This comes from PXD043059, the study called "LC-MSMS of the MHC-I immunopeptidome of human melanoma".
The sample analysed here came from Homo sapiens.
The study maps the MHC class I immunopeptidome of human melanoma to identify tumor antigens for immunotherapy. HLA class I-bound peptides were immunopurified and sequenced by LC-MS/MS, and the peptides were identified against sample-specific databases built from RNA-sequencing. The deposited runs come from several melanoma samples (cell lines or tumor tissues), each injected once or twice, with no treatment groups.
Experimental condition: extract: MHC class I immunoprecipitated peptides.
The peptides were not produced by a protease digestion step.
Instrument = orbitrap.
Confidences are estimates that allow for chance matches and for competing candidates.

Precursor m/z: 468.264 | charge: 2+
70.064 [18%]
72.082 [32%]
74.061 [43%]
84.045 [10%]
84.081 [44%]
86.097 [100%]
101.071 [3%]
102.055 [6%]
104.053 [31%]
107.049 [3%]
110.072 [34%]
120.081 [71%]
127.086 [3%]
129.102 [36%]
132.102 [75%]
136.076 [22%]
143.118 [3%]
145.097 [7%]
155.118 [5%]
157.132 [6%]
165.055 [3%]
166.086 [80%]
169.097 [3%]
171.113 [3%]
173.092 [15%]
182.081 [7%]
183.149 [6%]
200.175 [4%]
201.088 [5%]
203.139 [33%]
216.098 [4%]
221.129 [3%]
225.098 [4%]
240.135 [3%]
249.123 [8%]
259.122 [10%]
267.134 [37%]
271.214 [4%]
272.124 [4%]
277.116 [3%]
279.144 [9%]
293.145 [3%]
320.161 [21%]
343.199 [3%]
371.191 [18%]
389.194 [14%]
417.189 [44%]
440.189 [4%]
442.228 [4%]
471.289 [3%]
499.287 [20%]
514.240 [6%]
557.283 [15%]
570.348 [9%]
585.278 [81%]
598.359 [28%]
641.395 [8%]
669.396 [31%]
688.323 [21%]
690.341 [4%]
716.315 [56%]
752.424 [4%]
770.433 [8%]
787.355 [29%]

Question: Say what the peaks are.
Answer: 166.09 = y1 +F, 267.13 = y2 +T, 499.29 = b5, 598.36 = b6 +V, 669.40 = b7 +A, 770.43 = b8 +T, 249.12 = y2-18, 320.16 = y3-18, 690.34 = y7-18, 752.42 = b8-18, 200.18 = a2, 271.21 = a3, 471.29 = a5, 641.40 = a7, 272.12 = int AEA, 343.20 = int AVAT, 371.19 = int VAEA, 72.08 = immonium V, 74.06 = immonium T, 84.05 = immonium E-18, 84.08 = immonium K-17, 102.06 = immonium E, 120.08 = immonium F

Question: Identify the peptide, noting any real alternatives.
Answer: KVAEAVATF
Est. probability: 95%

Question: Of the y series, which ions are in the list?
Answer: y1 and y2.

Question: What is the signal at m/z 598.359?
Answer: That's b6 at m/z 598.359, in other words the first 6 residues (KVAEAV), charge 1+.

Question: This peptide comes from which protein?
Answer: Protein phosphatase methylesterase 1 (PPME1, Q9Y570), residues 358 to 366.

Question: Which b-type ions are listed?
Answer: b5, b6, b7 and b8.